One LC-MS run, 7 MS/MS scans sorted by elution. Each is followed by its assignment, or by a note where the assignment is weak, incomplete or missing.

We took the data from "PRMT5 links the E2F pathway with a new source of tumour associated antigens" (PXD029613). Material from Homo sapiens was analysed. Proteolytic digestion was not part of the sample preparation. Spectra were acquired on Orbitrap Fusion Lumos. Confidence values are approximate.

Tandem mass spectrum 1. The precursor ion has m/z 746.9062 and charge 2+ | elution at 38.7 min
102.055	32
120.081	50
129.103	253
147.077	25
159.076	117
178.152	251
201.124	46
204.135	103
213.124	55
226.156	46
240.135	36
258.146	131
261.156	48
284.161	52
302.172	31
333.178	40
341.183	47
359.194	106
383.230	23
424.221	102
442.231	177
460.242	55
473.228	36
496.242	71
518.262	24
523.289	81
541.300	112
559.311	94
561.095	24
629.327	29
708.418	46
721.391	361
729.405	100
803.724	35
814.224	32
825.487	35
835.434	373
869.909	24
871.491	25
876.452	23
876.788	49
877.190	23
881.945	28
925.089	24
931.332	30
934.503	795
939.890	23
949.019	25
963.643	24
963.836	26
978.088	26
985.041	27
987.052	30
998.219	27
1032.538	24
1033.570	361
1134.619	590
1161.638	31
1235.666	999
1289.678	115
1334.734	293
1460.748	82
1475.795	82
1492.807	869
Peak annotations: 204.14: y(2), 333.18: y(3), 496.24: y(4), 721.39: y(6), 835.43: y(7), 934.50: y(8), 1033.57: y(9), 1134.62: y(10), 1235.67: y(11), 1334.73: y(12), 159.08: b(2), 258.15: b(3), 359.19: b(4), 460.24: b(5), 559.31: b(6), 1289.68: b(12), 129.10: y(1)-H2O, 240.14: b(3)-H2O, 341.18: b(4)-H2O, 442.23: b(5)-H2O, 541.30: b(6)-H2O, 1492.81: precursor, 201.12: internal VT, 226.16: internal PK, 284.16: internal VTT-H2O, 302.17: internal VTT, 518.26: internal PKYE, 102.06: Imm-E
Assignment: SAVTTVVNPKYEGK - near certain, 99%
Calculated mass: 1491.7933 Da; Precursor error: +3.0 ppm; Measured neutral mass: 1491.798 Da

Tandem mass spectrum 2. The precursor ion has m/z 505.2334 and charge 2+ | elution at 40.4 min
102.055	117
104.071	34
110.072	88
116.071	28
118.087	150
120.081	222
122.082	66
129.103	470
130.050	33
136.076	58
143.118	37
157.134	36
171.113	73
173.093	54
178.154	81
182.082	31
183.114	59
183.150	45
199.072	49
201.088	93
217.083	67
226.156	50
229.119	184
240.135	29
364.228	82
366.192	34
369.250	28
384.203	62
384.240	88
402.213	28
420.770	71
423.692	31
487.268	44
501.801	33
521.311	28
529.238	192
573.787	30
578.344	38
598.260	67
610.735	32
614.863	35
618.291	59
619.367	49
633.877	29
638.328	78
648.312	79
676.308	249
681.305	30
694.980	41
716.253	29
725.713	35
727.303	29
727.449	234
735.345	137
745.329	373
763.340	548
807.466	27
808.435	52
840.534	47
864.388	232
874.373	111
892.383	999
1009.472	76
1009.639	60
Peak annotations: 118.09: y(1), 201.09: b(2), 529.24: b(5), 676.31: b(6), 763.34: b(7), 892.38: b(8), 229.12: y(2)-H2O, 745.33: b(7)-H2O, 874.37: b(8)-H2O, 173.09: a(2), 648.31: a(6), 735.35: a(7), 864.39: a(8), 199.07: internal SE-H2O, 217.08: internal SE, 102.06: Imm-E, 120.08: Imm-F
Assignment: AERGDFSEV - very likely, 95%
Calculated mass: 1008.4512 Da; Precursor error: +1.0 ppm; Measured neutral mass: 1008.452 Da

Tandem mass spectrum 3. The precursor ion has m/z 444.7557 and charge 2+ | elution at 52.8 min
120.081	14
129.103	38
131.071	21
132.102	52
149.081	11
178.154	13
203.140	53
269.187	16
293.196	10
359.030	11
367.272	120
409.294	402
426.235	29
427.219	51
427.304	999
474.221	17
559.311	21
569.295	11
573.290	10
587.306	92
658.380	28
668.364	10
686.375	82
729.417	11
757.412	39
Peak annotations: 132.10: y(1), 203.14: y(2), 474.22: b(4), 587.31: b(5), 686.38: b(6), 757.41: b(7), 569.30: b(5)-H2O, 668.36: b(6)-H2O, 559.31: a(5), 658.38: a(6), 729.42: a(7)
Assignment: KTDEIVAL - very likely, 90%
Calculated mass: 887.4964 Da; Precursor error: +0.5 ppm; Measured neutral mass: 887.497 Da

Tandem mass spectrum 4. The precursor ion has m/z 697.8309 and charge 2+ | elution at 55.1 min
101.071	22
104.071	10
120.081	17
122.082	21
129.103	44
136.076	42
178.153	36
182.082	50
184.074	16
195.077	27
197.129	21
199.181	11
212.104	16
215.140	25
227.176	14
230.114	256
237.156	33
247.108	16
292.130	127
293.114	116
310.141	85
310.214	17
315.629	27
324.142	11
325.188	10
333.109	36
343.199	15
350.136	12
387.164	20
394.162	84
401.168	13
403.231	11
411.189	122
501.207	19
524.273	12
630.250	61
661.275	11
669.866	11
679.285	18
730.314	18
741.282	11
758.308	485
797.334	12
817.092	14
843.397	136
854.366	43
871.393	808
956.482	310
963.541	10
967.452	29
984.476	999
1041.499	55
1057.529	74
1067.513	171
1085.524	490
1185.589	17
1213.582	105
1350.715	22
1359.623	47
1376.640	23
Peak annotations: 182.08: y(1), 310.14: y(2), 411.19: y(3), 524.27: y(4), 387.16: b(3), 501.21: b(4), 630.25: b(5), 315.63: b(5)^2, 758.31: b(6), 871.39: b(7), 984.48: b(8), 1085.52: b(9), 1213.58: b(10), 292.13: y(2)-H2O, 293.11: y(2)-NH3, 394.16: y(3)-NH3, 741.28: b(6)-NH3, 854.37: b(7)-NH3, 967.45: b(8)-NH3, 1067.51: b(9)-H2O, 730.31: a(6), 843.40: a(7), 956.48: a(8), 1057.53: a(9), 1185.59: a(10), 197.13: internal IT-H2O, 199.18: internal LI-CO, 212.10: internal TQ-H2O, 215.14: internal IT, 227.18: internal LI, 230.11: internal TQ, 325.19: internal ITQ-H2O, 343.20: internal ITQ, 101.07: Imm-Q, 136.08: Imm-Y
Assignment: RDDNEQLITQY - near certain, 99%
Calculated mass: 1393.6474 Da; Precursor error: -0.1 ppm; Measured neutral mass: 1393.647 Da

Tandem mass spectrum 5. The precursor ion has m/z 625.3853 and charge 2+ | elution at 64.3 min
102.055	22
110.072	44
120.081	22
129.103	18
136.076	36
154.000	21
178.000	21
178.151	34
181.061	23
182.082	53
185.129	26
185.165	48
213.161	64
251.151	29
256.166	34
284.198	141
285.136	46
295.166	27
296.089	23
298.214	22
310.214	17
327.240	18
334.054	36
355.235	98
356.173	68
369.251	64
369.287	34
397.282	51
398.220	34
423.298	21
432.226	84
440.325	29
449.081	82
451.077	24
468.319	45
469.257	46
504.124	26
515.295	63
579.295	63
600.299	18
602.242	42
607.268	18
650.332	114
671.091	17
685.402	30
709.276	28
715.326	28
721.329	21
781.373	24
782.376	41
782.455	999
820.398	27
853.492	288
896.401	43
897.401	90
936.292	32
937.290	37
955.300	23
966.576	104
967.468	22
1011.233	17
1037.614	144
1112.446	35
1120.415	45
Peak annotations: 515.30: y(5), 685.40: y(7), 782.46: y(8), 853.49: y(9), 966.58: y(10), 1037.61: y(11), 213.16: b(2), 284.20: b(3), 397.28: b(4), 468.32: b(5), 185.17: a(2), 369.29: a(4), 440.33: a(5), 185.13: internal LA, 256.17: internal ALA, 298.21: internal LAL, 369.25: internal LALA
Assignment: VLALAPGLPTARA - near certain, 98%
Calculated mass: 1248.7554 Da; Precursor error: +0.5 ppm; Measured neutral mass: 1248.756 Da

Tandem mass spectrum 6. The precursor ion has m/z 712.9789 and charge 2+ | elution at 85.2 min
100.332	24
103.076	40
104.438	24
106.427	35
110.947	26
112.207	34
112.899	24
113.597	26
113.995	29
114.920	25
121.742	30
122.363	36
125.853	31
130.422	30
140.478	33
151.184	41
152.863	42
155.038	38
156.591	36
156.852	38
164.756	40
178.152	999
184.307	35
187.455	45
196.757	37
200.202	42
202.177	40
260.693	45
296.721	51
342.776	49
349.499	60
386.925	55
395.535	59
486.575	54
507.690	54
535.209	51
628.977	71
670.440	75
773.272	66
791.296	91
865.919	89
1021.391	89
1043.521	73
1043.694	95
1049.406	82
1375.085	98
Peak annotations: nothing assigned
Assignment: no confident match
Measured neutral mass: 1423.943 Da

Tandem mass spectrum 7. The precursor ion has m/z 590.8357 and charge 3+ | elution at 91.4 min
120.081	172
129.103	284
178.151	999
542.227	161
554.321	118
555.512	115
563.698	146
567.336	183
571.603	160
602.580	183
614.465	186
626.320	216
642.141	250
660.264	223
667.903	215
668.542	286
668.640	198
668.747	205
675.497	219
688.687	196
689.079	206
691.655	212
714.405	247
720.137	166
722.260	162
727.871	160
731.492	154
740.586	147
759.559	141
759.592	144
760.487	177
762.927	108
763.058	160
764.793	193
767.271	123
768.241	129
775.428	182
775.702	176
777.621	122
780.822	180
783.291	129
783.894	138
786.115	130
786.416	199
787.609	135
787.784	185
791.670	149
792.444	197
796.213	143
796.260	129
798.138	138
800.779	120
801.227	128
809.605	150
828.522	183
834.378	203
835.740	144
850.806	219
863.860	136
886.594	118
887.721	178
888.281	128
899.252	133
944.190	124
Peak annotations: nothing assigned
Assignment: no peptide assigned
Measured neutral mass: 1769.485 Da